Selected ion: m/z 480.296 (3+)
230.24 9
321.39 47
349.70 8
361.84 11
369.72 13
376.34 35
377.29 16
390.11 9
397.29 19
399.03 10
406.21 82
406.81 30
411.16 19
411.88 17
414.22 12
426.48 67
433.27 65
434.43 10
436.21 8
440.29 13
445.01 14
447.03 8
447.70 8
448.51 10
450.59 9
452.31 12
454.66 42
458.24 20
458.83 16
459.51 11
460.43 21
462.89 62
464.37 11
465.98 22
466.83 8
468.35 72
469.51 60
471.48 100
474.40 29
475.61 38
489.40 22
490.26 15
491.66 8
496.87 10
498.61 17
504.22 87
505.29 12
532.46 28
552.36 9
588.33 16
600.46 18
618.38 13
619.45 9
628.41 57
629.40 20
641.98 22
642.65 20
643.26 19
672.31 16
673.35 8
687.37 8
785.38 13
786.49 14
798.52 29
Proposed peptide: (tmt)-GLLDLGHAGK(tmt) [98%]
Calculated monoisotopic mass: 1437.8709 Da | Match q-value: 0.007 | From protein: Germinal-center associated nuclear protein (Mcm3ap, Q9WUU9) | Residues: 1287-1296 | Species: Mus musculus | Residues the ladder does not order: G1-D4
Peak annotations: 321.39 is y4^2+; 349.70 is y5^2+; 376.34 is y1; 406.21 is y6^2+; 433.27 is y2; 434.43 is y2 isotope; 468.35 is b7^2+; 504.22 is y3 or b8^2+; 532.46 is b9^2+; 600.46 is a4; 628.41 is b4; 629.40 is b4 isotope; 798.52 is b6

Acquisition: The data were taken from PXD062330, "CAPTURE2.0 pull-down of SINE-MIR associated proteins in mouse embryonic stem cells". The sample originates from Mus musculus. Sample conditions: strain: embryonic stem cells; material: cells; extract: CAPTURE2.0 biotin pull-down (biotinylated dCas9 with MIR-targeting sgRNAs). Digestion protease: trypsin. Mass spectrometer Orbitrap Eclipse, fragmentation CID. MS2 resolution: low (0.5 m/z tolerance).